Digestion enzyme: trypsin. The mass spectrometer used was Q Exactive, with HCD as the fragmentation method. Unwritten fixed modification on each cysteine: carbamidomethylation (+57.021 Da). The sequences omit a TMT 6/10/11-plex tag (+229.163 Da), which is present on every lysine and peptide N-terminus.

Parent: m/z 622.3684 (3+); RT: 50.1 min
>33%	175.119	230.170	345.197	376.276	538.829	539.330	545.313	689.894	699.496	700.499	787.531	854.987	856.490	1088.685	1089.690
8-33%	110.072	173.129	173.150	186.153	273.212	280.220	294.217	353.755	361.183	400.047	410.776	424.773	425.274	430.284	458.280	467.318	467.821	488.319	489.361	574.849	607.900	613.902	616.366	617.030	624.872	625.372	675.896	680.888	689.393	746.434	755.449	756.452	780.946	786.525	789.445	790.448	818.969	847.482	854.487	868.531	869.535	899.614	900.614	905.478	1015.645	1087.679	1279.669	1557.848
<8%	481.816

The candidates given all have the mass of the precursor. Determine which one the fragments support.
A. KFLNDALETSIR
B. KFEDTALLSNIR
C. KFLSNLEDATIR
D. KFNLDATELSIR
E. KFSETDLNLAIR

Choose D, KFNLDATELSIR.

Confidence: 99%
Ions assigned:
y1: 175.119
whole tag: 230.170
b1²⁺: 294.217
b3²⁺: 424.773
y4: 488.319
b5²⁺: 538.829
prec-H2O³⁺: 616.366
b7²⁺: 624.872
b8²⁺: 689.393
y7: 789.445
Probably mixed in: DISPLLK [z=2] - y1 376.276, b2 458.280, y2 489.361, b3 545.313, y4 699.496, b5 755.449, y5 786.525, b6 868.531, y6 899.614